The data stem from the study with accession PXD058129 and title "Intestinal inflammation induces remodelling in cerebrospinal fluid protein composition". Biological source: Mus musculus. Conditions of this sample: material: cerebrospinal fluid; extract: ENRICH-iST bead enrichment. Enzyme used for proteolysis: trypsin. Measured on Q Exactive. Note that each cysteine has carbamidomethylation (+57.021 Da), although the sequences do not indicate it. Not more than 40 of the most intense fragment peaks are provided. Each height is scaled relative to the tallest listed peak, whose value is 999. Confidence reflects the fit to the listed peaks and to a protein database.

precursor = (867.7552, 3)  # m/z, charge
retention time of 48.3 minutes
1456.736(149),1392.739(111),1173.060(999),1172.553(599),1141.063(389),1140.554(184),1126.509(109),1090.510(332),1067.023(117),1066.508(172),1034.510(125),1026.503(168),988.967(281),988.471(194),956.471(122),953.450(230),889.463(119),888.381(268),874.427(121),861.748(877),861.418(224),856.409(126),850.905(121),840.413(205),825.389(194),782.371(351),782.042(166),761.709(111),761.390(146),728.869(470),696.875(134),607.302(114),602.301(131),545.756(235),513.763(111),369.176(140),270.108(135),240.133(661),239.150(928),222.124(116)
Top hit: QKPDGVFQEDGPVIHQEM[Oxidation]IGGFR at M+1
Confidence: 90%
PTMs: oxidation on M18 | Theoretical neutral mass: 2599.2489 Da | Explained intensity: 87% | Bonds covered: 9 of 22
Interpreted peaks:
825.389 → y7
953.450 → y8
1090.510 → y9
545.756 → y9^2
602.301 → y10^2
1456.736 → y13
728.869 → y13^2
850.905 → y15^2
988.471 → y17^2
1066.508 → y19^2
1172.553 → y21^2
782.042 → y21^3
761.390 → y7-64
1026.503 → y9-64
1392.739 → y13-64
696.875 → y13-64^2
956.471 → y17-64^2
1034.510 → y19-64^2
1140.554 → y21-64^2
239.150 → b2-18
240.133 → b2-17
1126.509 → b10-18
861.418 → parent-18^3
861.748 → parent-17^3
270.108 → PDG internal
369.176 → PDGV internal
782.371 → y21^3+i
988.967 → y17^2+i
1141.063 → y21-64^2+i
1173.060 → y21^2+i